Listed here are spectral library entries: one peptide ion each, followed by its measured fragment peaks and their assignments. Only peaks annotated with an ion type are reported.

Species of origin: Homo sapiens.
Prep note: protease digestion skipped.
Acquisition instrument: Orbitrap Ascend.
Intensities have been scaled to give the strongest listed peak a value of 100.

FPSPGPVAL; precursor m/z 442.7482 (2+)
120.081 [36] F immonium;
132.102 [95] y1;
203.139 [85] y2;
217.134 [14] a2;
245.129 [11] b2;
332.158 [13] b3;
339.166 [12] internal PSPG;
351.203 [37] internal PGPV;
422.241 [17] internal PGPVA;
486.235 [100] b5;
583.285 [18] b6;
654.363 [45] a7;
682.356 [85] b7;
753.394 [70] b8
Reliability: probable

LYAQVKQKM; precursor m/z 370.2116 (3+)
136.076 [100] Y immonium;
150.058 [7] y1;
249.160 [20] a2;
278.154 [10] y2;
363.168 [8] internal YAQ;
372.709 [4] y6-NH3^2;
385.256 [7] internal KQK;
389.184 [6] y3-NH3;
406.211 [7] y3;
408.227 [6] y7-NH3^2;
484.324 [4] internal VKQK;
498.273 [16] y8^2;
534.308 [18] y4;
633.378 [23] y5;
744.406 [10] y6-NH3;
761.435 [10] y6;
832.475 [43] y7
Reliability: confident